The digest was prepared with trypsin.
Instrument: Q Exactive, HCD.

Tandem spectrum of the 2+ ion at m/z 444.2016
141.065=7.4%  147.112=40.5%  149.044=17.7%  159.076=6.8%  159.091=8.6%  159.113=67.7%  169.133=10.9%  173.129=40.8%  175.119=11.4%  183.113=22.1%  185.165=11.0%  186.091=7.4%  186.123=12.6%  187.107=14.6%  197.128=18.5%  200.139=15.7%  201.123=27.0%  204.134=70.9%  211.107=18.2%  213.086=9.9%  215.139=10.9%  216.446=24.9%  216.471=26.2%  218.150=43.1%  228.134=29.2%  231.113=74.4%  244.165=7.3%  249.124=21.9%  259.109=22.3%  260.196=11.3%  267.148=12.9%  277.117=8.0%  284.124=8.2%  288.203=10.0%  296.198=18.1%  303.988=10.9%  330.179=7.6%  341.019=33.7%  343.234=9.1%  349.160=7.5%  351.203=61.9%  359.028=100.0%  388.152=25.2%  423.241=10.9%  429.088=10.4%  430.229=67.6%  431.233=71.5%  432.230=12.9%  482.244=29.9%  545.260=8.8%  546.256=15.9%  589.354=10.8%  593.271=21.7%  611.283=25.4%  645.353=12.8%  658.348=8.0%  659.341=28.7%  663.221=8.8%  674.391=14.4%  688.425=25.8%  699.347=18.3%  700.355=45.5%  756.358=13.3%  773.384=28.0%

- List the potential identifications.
  EFEMFGK
Match confidence: 99%

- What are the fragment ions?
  {"147.11": "y1", "204.13": "y2", "351.20": "y3", "482.24": "y4", "611.28": "y5", "277.12": "b2", "186.12": "y2-H2O", "187.11": "y2-NH3", "593.27": "y5-H2O", "259.11": "b2-H2O", "388.15": "b3-H2O", "249.12": "a2"}

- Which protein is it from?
  Inactive tyrosine-protein kinase 7 (PTK7, A0AAA9SE56), residues 852 to 858.

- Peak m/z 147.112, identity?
  m/z 147.112 represents y1, namely the last residue (K), charge 1+.

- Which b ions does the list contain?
  b2.

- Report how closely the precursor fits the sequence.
  -0.9 ppm, based on a calculated m/z of 444.2020.